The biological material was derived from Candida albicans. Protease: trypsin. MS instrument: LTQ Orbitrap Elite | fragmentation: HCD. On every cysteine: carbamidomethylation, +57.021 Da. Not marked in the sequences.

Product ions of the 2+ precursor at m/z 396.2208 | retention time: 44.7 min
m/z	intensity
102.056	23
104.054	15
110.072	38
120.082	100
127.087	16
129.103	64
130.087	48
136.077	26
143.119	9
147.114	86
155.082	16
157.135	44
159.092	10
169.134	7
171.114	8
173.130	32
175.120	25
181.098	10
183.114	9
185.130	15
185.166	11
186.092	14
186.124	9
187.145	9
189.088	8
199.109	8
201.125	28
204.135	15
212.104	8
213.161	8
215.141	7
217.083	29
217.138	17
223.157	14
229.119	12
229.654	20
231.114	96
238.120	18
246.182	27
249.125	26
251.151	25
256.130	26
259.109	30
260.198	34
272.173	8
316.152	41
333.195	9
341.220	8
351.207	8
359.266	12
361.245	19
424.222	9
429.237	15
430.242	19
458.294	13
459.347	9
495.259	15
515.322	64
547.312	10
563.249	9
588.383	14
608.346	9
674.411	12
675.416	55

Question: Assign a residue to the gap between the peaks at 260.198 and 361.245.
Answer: The two peaks differ by 101.047; this matches threonine (T), residue mass 101.048.

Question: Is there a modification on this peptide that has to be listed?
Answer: No reportable modification.

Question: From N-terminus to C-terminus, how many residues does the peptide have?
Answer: The peptide is 7 residues long.

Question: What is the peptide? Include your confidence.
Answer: EFGPTIK (firm, 98%)

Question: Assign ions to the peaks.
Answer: a1+ (102.056) | Imm-F (120.082) | y1-H2O+ (129.103) | y1-NH3+ (130.087) | y1+ (147.114) | y4++ (229.654) | GPT-H2O internal (238.120) | a2+ (249.125) | GPT internal (256.130) | b2-H2O+ (259.109) | y2+ (260.198) | y3+ (361.245) | y5+ (515.322)

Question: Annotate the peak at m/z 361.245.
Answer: m/z 361.245 is assigned as y3+, that is, the last 3 residues (TIK), charge 1+.

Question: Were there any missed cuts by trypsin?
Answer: None were missed.

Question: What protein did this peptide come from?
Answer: enoyl-[acyl-carrier-protein] reductase (ETR1, A0A1D8PIW1), residues 230 to 236.